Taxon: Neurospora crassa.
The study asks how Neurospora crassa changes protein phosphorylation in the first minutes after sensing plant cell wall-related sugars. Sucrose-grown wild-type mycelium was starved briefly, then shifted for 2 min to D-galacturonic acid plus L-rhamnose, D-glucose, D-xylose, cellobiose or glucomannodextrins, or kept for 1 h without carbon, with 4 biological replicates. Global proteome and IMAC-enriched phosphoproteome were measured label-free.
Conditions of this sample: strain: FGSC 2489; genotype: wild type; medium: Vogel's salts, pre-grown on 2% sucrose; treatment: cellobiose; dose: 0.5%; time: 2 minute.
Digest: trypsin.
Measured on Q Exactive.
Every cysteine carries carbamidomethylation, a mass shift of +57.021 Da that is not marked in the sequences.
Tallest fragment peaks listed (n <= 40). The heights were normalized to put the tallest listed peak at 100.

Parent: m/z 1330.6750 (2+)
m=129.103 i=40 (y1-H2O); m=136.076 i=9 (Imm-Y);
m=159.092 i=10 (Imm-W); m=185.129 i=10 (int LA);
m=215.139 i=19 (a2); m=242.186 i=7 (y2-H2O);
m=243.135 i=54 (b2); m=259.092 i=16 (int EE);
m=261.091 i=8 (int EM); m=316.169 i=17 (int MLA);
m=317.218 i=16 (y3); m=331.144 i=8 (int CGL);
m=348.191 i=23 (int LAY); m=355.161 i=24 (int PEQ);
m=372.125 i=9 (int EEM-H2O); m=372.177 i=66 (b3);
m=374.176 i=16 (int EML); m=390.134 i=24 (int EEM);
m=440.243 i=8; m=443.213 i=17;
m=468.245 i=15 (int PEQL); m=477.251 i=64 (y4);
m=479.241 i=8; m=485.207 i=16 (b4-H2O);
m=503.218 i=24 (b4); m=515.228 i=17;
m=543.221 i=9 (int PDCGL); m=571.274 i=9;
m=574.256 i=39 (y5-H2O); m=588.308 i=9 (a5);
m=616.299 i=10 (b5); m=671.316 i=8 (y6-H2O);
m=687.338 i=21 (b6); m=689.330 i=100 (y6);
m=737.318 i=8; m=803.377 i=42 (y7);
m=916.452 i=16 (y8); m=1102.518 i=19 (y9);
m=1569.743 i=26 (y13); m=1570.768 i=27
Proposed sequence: IEEMLAYLKPEQLWINPDCGLK (0.99)
Modified residues: only the fixed ones; Formula: C121H190N28O35S2; Monoisotopic mass: 2659.3390 Da; Source protein: 5-methyltetrahydropteroyltriglutamate--homocysteine S-methyltransferase (met-8, Q1K5P6); Species: Neurospora crassa; Precursor neutral mass: 2659.335 Da